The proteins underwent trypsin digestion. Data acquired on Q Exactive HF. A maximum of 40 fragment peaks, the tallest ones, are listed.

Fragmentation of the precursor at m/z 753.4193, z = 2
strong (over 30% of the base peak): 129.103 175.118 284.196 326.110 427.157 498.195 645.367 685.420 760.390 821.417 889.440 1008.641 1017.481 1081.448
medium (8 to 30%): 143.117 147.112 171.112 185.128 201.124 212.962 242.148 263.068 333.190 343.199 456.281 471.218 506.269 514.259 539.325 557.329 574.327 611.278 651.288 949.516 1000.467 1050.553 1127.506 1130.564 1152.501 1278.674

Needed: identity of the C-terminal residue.
It is arginine (R).

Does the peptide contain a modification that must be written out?
Yes, trioxidation on C12.

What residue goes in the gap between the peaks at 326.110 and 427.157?
The difference is 101.047, which corresponds to threonine (T), residue mass 101.048.

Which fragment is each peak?
175.118 y1+, 326.110 y2+, 427.157 y3+, 498.195 y4+, 611.278 y5+, 821.417 y7+, 949.516 y8+, 1050.553 y9+, 1278.674 y11+, 343.199 b3+, 456.281 b4+, 557.329 b5+, 685.420 b6+, 1008.641 b9+, 539.325 b5-H2O+, 185.128 int(IA)

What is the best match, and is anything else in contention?
1. KVDLTKPLIATC[Trioxidation]R (confidence 0.90)

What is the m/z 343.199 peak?
The signal at m/z 343.199 corresponds to b3+, namely the first 3 residues (KVD), charge 1+.

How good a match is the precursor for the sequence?
Compared with the calculated m/z (753.4214), the error amounts to -2.8 ppm.